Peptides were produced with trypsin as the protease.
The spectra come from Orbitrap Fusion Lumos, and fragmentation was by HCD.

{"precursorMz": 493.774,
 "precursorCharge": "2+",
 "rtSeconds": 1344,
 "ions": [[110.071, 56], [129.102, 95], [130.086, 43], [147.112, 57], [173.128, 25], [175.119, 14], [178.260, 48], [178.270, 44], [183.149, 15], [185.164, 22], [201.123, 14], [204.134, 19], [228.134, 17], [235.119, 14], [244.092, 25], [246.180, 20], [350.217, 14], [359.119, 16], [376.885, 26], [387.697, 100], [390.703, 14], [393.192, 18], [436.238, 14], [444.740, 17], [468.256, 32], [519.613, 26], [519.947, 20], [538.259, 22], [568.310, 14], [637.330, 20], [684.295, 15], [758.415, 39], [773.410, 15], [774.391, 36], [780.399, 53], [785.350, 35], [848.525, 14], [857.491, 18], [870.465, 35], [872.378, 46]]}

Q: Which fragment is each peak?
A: immonium H (110.07), y1-H2O+ (129.10), y1-NH3+ (130.09), y1+ (147.11), a2+ (185.16), y2+ (204.13), b3+ (350.22), y7++ (387.70), y5+ (538.26), y6+ (637.33), y7+ (774.39)

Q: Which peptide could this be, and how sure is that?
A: {"VIHVNGYGK": "99%"}

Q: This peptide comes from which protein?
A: Dihydrolipoyl dehydrogenase (DLD, A0A096NF79, Papio anubis), residues 147 to 155.

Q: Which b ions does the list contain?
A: b3.

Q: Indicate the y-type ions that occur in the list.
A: y1, y2, y5, y6 and y7.